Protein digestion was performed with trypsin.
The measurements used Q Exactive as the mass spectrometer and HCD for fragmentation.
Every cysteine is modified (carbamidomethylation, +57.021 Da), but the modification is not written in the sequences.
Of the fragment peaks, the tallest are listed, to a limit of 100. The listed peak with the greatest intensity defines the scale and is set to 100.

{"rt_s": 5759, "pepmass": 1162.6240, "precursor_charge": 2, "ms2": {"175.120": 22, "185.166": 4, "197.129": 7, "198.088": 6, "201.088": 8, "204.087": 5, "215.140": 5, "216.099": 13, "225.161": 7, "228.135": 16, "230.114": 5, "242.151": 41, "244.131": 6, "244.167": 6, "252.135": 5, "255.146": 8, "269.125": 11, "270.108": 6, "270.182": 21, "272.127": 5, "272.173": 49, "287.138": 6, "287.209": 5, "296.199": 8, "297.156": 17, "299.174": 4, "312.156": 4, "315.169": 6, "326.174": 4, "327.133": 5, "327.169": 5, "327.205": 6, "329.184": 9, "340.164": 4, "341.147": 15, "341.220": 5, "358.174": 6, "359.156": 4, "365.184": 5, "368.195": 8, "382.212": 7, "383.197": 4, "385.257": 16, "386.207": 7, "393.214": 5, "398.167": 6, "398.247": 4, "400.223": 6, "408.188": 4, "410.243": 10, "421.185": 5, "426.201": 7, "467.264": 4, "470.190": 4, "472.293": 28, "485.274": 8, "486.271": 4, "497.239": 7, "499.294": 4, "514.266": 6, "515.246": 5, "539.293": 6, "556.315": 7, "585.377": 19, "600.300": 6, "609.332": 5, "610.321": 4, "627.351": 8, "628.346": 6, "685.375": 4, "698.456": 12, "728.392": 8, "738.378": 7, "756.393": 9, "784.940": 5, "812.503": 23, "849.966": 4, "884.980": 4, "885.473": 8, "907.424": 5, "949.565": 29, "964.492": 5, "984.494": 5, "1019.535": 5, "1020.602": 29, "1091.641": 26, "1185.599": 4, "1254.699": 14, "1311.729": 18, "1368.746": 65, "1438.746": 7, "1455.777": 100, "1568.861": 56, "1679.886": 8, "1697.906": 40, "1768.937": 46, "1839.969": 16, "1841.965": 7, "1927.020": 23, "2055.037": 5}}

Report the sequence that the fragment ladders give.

A neutral mass of 2323.233 Da follows from the precursor at m/z 1162.6240 with charge 2+.

y ions read from the C-terminal end; the starting point is water plus a proton (19.018):
y1 175.120: +156.102 = R
y2 272.173: +97.053 = P
y3 385.257: +113.084 = L/I
y4 472.293: +87.036 = S
y5 585.377: +113.084 = L/I
y6 698.456: +113.079 = L/I
y7 812.503: +114.047 = N
y8 949.565: +137.062 = H
y9 1020.602: +71.037 = A
y10 1091.641: +71.039 = A
y11 1254.699: +163.058 = Y
y12 1311.729: +57.030 = G
y13 1368.746: +57.017 = G
y14 1455.777: +87.031 = S
y15 1568.861: +113.084 = L/I
y16 1697.906: +129.045 = E
y17 1768.937: +71.031 = A
y18 1839.969: +71.032 = A
y19 1927.020: +87.051 = S
Subtracting the last y ion from MH+: 397.22 = an open gap

The b ladder begins at 1.007 (a proton) and is read from the N-terminus:
b 270.182: +269.175 = possibly L/I + R
b 398.247: +128.065 = Q
b 485.274: +87.027 = S
b 556.315: +71.041 = A
b 627.351: +71.036 = A
b 756.393: +129.042 = E

Result: [269.175]QSAAELSGGYAAHNLLSLPR, incomplete where a mass is shown. Leu and Ile weigh the same, so both are written L.

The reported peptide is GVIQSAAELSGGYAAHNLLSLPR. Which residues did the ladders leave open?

269.175 Da is GVI, whose residues add up to 269.174.
The whole peptide comes to 2323.228 Da, against 2323.233 measured.

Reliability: 0.99
Interpreted peaks: 175.120 y1; 198.088 internal-QS-18; 201.088 internal-AE; 216.099 internal-QS; 228.135 internal-NL; 230.114 internal-SAA; 242.151 internal-IQ; 255.146 y2-17; 269.125 internal-QSA-18; 270.182 b3; 272.127 internal-AAE; 272.173 y2; 287.138 internal-QSA; 315.169 internal-LSGG; 329.184 internal-IQS; 341.220 internal-VIQ; 358.174 internal-QSAA; 359.156 internal-SAAE; 385.257 y3; 398.247 b4; 400.223 internal-IQSA; 467.264 b5-18; 472.293 y4; 485.274 b5; 539.293 b6-17; 556.315 b6; 585.377 y5; 609.332 b7-18; 610.321 b7-17; 627.351 b7; 698.456 y6; 728.392 y14^2; 738.378 b8-18; 756.393 b8; 784.940 y15^2; 812.503 y7; 884.980 y17^2; 949.565 y8; 1019.535 y20-17^2; 1020.602 y9; 1091.641 y10; 1254.699 y11; 1311.729 y12; 1368.746 y13; 1438.746 y14-17; 1455.777 y14; 1568.861 y15; 1679.886 y16-18; 1697.906 y16; 1768.937 y17; 1839.969 y18; 1927.020 y19